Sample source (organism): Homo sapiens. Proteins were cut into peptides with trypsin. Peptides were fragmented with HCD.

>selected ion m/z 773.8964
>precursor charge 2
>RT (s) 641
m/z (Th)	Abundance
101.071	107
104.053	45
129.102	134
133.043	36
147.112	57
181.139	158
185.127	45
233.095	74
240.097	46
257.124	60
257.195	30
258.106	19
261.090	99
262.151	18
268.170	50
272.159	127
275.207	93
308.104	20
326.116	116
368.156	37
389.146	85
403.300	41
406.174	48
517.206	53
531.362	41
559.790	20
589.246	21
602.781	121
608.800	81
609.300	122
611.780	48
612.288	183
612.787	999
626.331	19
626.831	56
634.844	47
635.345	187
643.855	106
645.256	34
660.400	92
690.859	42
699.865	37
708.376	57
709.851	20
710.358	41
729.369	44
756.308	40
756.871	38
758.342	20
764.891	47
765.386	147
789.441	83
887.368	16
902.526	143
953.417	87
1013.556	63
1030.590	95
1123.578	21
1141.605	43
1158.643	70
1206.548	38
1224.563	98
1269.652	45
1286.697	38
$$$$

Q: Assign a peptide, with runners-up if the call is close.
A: MEQQQLEEQKKK (confidence 99%)

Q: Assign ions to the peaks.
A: y10-NH3(2+) = 635.35, precursor-NH3(2+) = 765.39, y7 = 902.53, y1-H2O = 129.10, immonium Q = 101.07, y10(2+) = 643.86, b2 = 261.09, y8 = 1030.59, y2 = 275.21, y5 = 660.40, b3 = 389.15, y6 = 789.44, a2 = 233.10, y9 = 1158.64, y8-NH3 = 1013.56, y1 = 147.11, y11(2+) = 708.38, b4 = 517.21, y10-H2O(2+) = 634.84, precursor-H2O(2+) = 764.89, immonium M = 104.05, y9-NH3 = 1141.61, y3 = 403.30, y4 = 531.36, y10 = 1286.70, y11-NH3(2+) = 699.87, b5 = 645.26, y2-H2O = 257.20, b6 = 758.34